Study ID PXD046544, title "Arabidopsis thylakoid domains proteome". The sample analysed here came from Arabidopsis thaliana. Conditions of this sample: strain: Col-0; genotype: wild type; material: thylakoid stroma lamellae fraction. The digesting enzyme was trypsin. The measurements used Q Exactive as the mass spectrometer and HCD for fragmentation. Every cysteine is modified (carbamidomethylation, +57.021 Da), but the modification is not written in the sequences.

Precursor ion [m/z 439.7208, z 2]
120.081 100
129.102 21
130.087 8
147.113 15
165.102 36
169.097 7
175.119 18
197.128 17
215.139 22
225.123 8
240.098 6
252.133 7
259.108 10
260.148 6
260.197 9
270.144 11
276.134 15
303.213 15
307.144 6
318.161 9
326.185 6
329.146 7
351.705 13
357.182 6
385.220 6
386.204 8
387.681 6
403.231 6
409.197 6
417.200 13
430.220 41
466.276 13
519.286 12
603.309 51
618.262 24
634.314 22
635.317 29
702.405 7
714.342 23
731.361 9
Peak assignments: 120.081: imm F, 603.309: y5, 714.342: y6-17, 129.102: y1-18, 276.134: b2, 147.113: y1, 259.108: b2-17, 731.361: y6, 386.204: y3-17, 130.087: y1-17, 329.146: internal QAE, 385.220: y3-18, 403.231: y3, 357.182: y6-18(2+)
Possible sequences:
#1 FQAEQQK [98%]
Elemental formula: C38H59N11O13 | Theoretical neutral mass: 877.4294 Da | Mass error: -2.7 ppm | Observed mass: 877.427 Da | Order not shown by the fragments: A3-E4